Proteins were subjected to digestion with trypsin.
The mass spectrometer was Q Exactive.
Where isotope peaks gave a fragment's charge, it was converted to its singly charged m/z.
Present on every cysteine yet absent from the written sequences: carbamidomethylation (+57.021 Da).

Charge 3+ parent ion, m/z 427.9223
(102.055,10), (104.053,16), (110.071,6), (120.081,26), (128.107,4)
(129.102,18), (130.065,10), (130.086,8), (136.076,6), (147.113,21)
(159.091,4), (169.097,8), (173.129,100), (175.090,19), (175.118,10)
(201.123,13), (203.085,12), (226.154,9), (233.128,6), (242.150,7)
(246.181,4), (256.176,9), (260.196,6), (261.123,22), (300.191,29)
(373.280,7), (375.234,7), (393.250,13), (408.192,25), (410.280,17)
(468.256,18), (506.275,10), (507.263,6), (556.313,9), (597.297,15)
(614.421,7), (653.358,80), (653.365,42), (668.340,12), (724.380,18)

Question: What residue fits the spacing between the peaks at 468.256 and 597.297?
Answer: The interval measures 129.041 and matches glutamate (E), residue mass 129.043.

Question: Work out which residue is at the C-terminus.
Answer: It is lysine (K).

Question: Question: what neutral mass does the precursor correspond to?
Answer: By the relation M = (m/z − 1.00728) × 3, M is 1280.745 Da.

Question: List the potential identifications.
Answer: RVPDEAIQLLK [99%]

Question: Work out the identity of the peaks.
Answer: b2-17(2+) (120.081); y1 (147.113); b4 (468.256); y1-18 (129.102); b5 (597.297); b6 (668.340); immonium E (102.055); b2 (256.176); y1-17 (130.086); y5 (614.421); y3 (373.280); y2 (260.196)